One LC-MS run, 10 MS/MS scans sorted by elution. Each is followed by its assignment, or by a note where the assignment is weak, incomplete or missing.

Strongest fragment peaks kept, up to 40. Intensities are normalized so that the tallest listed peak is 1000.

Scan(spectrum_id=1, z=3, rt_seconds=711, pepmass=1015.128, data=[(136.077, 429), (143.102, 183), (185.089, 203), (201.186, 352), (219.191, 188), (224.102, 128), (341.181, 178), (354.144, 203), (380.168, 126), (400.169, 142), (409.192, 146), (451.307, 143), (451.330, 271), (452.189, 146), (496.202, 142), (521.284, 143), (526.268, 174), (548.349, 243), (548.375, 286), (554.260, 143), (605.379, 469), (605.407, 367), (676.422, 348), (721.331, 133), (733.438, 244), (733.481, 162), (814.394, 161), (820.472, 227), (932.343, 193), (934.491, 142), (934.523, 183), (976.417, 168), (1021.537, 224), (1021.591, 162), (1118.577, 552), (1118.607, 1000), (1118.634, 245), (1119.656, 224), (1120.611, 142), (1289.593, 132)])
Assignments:
548.375	y2 +PK(itraq8)
676.422	y4 +AG
733.438	y5 +G
820.472	y6 +S
934.523	y8 +GG
1118.607	y10 +PS
976.417	b10
136.077	Imm-Y
Best candidate: MYQGGAGPDVGGAGAGDDDYAPSGGSGAGPK(itraq8) [60%]

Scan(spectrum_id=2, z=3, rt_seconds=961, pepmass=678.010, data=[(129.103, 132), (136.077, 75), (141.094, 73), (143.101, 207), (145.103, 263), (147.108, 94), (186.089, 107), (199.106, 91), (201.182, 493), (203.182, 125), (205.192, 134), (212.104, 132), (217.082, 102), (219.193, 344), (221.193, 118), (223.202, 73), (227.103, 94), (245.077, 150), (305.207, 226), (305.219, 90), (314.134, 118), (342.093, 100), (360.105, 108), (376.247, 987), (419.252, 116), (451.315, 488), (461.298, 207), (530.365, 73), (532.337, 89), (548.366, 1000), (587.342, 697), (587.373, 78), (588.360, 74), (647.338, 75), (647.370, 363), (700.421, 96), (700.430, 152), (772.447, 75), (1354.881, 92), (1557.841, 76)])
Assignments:
419.252	b2 +(itraq8)-GG
532.337	b3 +L
647.370	b4 +D
1557.841	b9
Best candidate: (itraq8)-GGLDFTK(itraq8)DDENVN [55%]

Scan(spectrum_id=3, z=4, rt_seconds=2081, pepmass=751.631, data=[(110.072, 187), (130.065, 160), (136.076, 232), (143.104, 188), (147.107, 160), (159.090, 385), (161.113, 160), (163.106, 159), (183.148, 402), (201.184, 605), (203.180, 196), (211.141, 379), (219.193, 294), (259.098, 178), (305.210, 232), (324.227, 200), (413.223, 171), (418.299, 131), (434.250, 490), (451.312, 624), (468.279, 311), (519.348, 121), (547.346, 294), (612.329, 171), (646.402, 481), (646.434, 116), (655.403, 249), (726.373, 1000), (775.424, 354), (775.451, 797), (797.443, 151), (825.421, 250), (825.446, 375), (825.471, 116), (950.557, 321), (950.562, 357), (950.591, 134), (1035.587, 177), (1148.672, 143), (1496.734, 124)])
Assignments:
451.312	y1 +K(itraq8)
1496.734	y10
468.279	b1 +(itraq8)-Y
612.329	b3 +GS
726.373	b4 +N
825.446	b5 +V
1035.587	b7 +PL
1148.672	b8 +L
324.227	PLL internal
110.072	Imm-H
136.076	Imm-Y
Best candidate: (itraq8)-YGSNVPLLLMNSFNTHDDTQK(itraq8) picked at isotope +1 [50%]; alternatively (itraq8)-YGSNVPLLLMNSFN(deam)THDDTQK(itraq8) [20%]; alternatively (itraq8)-YGSNVPLLLMN(deam)SFNTHDDTQK(itraq8) [10%]

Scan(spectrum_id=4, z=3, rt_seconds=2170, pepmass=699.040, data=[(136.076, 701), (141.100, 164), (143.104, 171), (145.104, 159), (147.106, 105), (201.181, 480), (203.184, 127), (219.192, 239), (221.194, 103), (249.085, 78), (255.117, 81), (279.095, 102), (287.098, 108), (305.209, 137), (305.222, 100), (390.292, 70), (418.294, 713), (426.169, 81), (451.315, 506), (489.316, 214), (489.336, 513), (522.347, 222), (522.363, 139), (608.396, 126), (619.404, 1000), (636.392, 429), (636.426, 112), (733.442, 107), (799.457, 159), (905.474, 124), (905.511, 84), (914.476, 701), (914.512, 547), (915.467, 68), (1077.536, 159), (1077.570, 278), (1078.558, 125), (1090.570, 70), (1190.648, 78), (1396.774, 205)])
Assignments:
451.315	y1 +K(itraq8)
522.363	y2 +A
619.404	y3 +P
733.442	y4 +N
418.294	b1 +(itraq8)-L
489.336	b2 +A
636.392	b3 +F
799.457	b4 +Y
914.476	b5 +D
1077.570	b6 +Y
1190.648	b7 +I
390.292	a1
608.396	a3
279.095	YD internal
136.076	Imm-Y
305.209	intact tag
Best candidate: (itraq8)-LAFYDYIGNNPAK(itraq8) picked at isotope +1 [45%]; alternatively (itraq8)-LAFYDYIGN(deam)NPAK(itraq8) [40%]

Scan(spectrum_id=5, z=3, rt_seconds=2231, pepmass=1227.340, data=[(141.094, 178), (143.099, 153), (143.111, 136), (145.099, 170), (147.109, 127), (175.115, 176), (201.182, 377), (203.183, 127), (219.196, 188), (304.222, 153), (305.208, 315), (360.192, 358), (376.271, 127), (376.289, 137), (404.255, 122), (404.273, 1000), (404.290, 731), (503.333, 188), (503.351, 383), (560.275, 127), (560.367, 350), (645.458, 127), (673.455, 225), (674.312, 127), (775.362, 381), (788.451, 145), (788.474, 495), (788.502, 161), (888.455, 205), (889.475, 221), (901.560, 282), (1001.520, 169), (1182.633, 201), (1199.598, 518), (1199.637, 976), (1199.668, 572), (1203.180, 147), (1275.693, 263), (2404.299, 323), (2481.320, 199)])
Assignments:
175.115	y1 +R
360.192	y3 +GQ
560.275	y5 +AE
674.312	y6 +N
775.362	y7 +T
888.455	y8 +I
1001.520	y9 +I
1199.637	y11 +PT
404.273	b1 +(itraq8)-V
503.351	b2 +V
560.367	b3 +G
673.455	b4 +I
788.474	b5 +D
901.560	b6 +L
1275.693	b10
2481.320	b20
1182.633	y11-NH3
376.289	a1
645.458	a4
305.208	intact tag
Best candidate: (itraq8)-VVGIDLGTTN(deam)SAVAAMEGGK(itraq8)PTIITNAEGQR [70%]; alternatively (itraq8)-VVGIDLGTTNSAVAAMEGGK(itraq8)PTIITNAEGQR picked at isotope +1 [20%]
The extra dalton could be deamidation or an isotope peak.

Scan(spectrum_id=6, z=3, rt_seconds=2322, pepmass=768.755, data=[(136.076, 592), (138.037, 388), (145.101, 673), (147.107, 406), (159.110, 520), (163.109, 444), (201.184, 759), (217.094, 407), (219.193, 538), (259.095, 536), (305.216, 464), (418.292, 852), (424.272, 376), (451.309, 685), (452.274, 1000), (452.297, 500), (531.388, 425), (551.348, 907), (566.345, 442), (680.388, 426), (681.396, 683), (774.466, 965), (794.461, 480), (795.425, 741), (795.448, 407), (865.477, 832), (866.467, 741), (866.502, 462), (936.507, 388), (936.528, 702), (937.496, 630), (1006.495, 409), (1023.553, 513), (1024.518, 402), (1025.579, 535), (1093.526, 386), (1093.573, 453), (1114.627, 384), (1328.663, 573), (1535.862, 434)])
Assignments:
566.345	y2 +DK(itraq8)
418.292	b1 +(itraq8)-I
531.388	b2 +I
774.466	b4 +NE
1114.627	b8
1025.579	b7-H2O
136.076	Imm-Y
Best candidate: (itraq8)-IINEPTAAAIAYGFDK(itraq8) picked at isotope +2 [60%]

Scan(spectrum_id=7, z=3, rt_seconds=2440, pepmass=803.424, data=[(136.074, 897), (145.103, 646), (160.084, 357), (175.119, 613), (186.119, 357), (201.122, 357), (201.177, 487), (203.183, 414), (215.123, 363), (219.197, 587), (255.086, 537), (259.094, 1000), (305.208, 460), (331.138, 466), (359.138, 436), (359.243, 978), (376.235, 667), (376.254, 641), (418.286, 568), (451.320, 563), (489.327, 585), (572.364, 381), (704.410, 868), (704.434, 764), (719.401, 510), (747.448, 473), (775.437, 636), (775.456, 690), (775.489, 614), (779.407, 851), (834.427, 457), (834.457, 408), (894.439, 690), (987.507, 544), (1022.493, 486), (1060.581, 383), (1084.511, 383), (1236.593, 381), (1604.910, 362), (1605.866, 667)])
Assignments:
175.119	y1 +R
359.243	y3 +AL
779.407	y7
894.439	y8 +D
1022.493	y9 +Q
376.254	b1 +(itraq8)-A
489.327	b2 +L
704.434	b4 +TN
775.456	b5 +A
1060.581	b8 +IGN(deam)
572.364	b3-H2O
136.074	Imm-Y
Best candidate: (itraq8)-ALTNAIGN(deam)LNVQDAYADALR [70%]; alternatively (itraq8)-ALTNAIGNLN(deam)VQDAYADALR [25%]
The peaks do not settle the modification site.

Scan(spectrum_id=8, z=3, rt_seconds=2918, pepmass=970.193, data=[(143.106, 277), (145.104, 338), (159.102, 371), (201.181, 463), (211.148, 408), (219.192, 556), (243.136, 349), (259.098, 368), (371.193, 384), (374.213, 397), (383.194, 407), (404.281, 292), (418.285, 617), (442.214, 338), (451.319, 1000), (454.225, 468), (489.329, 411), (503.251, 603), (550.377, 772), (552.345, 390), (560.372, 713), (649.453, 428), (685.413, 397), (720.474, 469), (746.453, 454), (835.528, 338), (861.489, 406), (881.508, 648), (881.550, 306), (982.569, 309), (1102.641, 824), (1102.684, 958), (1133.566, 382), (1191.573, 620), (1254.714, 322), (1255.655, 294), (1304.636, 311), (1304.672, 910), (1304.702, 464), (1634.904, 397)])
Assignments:
451.319	y1 +K(itraq8)
550.377	y2 +V
649.453	y3 +V
835.528	y5 +DA
1102.684	y8 +PGL
489.329	b2 +(itraq8)-IA
560.372	b3 +A
746.453	b4 +W
861.489	b5 +N(deam)
1191.573	b8 +SDQ
1304.672	b9 +L
383.194	PGLD internal
503.251	PIYE internal
Best candidate: (itraq8)-IAAWN(deam)SDQLPIYEPGLDAVVK(itraq8) [95%]
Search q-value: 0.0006
Residues the ladder does not order: I1-A2, S6-Q8, P10-E13, P14-L16, D17-A18

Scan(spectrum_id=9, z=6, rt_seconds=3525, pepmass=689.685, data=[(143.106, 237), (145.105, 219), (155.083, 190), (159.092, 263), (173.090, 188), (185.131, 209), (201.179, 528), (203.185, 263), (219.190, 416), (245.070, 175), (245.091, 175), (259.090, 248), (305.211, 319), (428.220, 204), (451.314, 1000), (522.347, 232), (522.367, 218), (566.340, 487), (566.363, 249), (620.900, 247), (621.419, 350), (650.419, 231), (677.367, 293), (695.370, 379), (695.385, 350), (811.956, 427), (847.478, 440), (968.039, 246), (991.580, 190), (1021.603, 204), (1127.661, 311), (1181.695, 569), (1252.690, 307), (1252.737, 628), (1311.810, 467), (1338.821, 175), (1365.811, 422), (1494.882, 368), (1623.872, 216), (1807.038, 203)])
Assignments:
451.314	y1 +K(itraq8)
566.340	y2 +D
695.385	y3 +E
1181.695	b5
1252.737	b6 +A
1365.811	b7 +I
1494.882	b8 +E
811.956	b9^2+ +Q
847.478	b10^2+ +A
1807.038	b11 +I
968.039	b12^2+ +Q
677.367	y3-H2O
159.092	Imm-W
305.211	intact tag
Best candidate: (itraq8)-TK(itraq8)IDDAIEQAIQWLDANQLAEADEFEDK(itraq8) picked at isotope +1 [45%]; alternatively (itraq8)-TK(itraq8)IDDAIEQAIQWLDAN(deam)QLAEADEFEDK(itraq8) [35%]; alternatively (itraq8)-TK(itraq8)IDDAIEQAIQWLDANQ(deam)LAEADEFEDK(itraq8) [10%]
The extra dalton could be deamidation or an isotope peak.

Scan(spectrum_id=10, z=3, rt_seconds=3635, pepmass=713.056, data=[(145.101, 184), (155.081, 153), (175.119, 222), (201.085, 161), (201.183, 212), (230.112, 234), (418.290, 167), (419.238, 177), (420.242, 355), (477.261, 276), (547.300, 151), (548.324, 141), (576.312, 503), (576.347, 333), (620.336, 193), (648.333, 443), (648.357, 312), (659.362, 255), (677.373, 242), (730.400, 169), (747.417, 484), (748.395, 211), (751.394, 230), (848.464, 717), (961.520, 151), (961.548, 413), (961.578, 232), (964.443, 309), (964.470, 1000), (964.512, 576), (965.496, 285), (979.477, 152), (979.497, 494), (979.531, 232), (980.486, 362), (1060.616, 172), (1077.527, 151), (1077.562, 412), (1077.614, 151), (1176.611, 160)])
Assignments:
175.119	y1 +R
419.238	y3 +ML
547.300	y4 +Q
747.417	y6 +VT
848.464	y7 +T
961.548	y8 +L
1060.616	y9 +V
420.242	b1 +(itraq8)-N(deam)
477.261	b2 +G
677.373	b4 +VT
1077.562	b8
659.362	b4-H2O
730.400	b5-H2O
230.112	TQ internal
Best candidate: (itraq8)-N(deam)GVTATDLVLTVTQMLR [99%]
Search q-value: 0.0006
Residues the ladder does not order: V3-T4, A5-L8, V12-T13, M15-L16

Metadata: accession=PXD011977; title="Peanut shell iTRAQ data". Species sampled: Arachis hypogaea. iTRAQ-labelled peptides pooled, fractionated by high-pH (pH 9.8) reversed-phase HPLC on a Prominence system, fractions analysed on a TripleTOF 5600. Proteolytic enzyme: trypsin. Instrument used: TripleTOF 5600.